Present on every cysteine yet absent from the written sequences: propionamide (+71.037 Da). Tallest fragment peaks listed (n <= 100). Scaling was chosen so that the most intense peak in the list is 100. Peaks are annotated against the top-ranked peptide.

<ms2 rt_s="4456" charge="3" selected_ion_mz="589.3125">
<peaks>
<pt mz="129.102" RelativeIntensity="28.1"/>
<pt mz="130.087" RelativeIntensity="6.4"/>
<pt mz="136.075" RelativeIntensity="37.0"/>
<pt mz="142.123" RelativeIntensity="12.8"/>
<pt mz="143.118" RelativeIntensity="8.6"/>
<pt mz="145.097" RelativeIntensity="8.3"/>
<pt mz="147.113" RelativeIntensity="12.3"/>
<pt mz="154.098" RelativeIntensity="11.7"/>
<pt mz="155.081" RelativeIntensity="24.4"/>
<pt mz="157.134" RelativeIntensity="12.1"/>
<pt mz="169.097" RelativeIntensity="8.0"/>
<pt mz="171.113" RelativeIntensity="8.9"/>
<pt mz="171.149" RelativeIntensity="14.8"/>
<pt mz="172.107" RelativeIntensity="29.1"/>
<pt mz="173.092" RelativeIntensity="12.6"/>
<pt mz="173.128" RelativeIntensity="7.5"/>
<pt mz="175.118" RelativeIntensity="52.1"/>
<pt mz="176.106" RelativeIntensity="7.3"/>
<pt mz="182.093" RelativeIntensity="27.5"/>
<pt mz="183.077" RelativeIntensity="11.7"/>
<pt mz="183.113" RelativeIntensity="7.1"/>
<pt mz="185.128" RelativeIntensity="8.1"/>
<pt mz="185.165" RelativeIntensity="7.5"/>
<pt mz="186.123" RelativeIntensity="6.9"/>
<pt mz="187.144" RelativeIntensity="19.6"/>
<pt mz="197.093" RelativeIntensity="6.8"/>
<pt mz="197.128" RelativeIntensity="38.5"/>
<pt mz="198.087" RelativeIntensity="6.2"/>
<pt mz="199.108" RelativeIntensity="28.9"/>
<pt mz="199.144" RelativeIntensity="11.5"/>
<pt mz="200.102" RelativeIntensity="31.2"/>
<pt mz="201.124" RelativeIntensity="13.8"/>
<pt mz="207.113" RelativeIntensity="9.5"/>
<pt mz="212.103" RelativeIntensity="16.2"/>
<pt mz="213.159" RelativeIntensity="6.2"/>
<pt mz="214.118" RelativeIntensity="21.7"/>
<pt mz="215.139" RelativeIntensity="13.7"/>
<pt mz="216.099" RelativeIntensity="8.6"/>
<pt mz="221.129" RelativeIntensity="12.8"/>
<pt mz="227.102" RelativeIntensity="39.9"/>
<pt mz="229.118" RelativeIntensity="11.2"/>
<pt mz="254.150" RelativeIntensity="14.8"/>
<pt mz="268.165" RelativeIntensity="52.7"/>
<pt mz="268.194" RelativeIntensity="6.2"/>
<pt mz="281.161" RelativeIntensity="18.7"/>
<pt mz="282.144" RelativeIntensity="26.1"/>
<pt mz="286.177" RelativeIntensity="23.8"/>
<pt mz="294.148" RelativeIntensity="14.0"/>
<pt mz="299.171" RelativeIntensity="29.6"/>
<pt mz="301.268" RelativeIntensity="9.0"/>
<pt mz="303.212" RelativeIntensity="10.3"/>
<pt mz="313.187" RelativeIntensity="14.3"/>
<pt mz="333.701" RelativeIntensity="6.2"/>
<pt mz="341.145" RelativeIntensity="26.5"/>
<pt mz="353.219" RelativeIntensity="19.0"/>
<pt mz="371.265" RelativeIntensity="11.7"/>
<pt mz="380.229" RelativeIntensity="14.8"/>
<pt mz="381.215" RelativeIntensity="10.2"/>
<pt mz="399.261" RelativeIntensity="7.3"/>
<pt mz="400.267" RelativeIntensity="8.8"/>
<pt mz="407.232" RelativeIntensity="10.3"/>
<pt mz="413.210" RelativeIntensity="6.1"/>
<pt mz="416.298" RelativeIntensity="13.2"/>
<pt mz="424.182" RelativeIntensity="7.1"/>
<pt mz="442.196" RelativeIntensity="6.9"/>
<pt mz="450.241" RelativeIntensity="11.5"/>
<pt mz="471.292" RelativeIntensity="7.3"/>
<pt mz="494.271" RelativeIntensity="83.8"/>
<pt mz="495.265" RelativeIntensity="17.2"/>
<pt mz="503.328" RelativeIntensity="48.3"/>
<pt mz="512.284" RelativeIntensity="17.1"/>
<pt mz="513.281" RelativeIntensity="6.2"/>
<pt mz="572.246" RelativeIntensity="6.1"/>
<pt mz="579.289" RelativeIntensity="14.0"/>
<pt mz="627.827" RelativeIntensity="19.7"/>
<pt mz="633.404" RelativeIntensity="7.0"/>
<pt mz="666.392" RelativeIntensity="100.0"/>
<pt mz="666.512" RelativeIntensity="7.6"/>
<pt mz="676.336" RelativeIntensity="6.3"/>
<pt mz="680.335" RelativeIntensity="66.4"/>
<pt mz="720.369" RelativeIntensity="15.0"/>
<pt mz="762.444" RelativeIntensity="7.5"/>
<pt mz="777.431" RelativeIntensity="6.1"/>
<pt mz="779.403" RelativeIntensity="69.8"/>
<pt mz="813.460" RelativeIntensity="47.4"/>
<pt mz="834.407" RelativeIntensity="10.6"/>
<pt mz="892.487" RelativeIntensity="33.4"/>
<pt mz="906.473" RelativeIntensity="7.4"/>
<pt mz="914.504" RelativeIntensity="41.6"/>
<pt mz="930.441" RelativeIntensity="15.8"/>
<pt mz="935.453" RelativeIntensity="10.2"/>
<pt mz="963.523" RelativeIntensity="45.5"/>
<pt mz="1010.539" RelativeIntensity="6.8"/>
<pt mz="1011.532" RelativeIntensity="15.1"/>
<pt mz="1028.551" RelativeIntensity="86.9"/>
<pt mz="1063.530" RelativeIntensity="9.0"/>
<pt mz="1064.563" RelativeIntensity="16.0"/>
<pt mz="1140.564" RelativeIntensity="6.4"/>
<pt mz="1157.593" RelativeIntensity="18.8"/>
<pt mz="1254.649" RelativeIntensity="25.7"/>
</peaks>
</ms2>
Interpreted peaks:
| m/z | ion |
|---|---|
| 175.12 | y1 |
| 303.21 | y2 |
| 416.30 | y3 |
| 503.33 | y4 |
| 666.39 | y5 |
| 333.70 | y5^2 |
| 813.46 | y6 |
| 407.23 | y6^2 |
| 914.50 | y7 |
| 1028.55 | y8 |
| 1157.59 | y9 |
| 1254.65 | y10 |
| 627.83 | y10^2 |
| 200.10 | b2 |
| 299.17 | b3 |
| 512.28 | b5 |
| 1010.54 | y8-18 |
| 1011.53 | y8-17 |
| 1140.56 | y9-17 |
| 676.34 | y11-17^2 |
| 182.09 | b2-18 |
| 183.08 | b2-17 |
| 281.16 | b3-18 |
| 282.14 | b3-17 |
| 380.23 | b4-18 |
| 381.22 | b4-17 |
| 494.27 | b5-18 |
| 720.37 | b7-18 |
| 834.41 | b8-18 |
| 935.45 | b9-18 |
| 172.11 | a2 |
| 143.12 | internal AV-28 |
| 171.11 | internal AV |
| 171.15 | internal VV-28 |
| 173.13 | internal SI-28 |
| 183.11 | internal SI-18 |
| 186.12 | internal VN-28 |
| 198.09 | internal NT-18 |
| 199.11 | internal PE-28 |
| 199.14 | internal VV |
| 201.12 | internal SI |
| 212.10 | internal NP |
| 214.12 | internal VN |
| 216.10 | internal NT |
| 227.10 | internal PE |
| 313.19 | internal VVN |
| 341.15 | internal NPE |
| 442.20 | internal PENT |
| 136.08 | immonium Y |
Candidate: QAVVNPENTFYSIKR, probability 99%
Modifications: none; Formula: C79H124N22O24; Observed mass: 1764.916 Da; Residues whose order the peaks leave open: Q1-A2, V4-N5

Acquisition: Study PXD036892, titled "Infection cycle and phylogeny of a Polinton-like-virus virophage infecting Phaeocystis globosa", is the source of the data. The sample: method: Q Exactive HF. Proteolytic enzyme: trypsin. The technique used to fragment the peptides was HCD.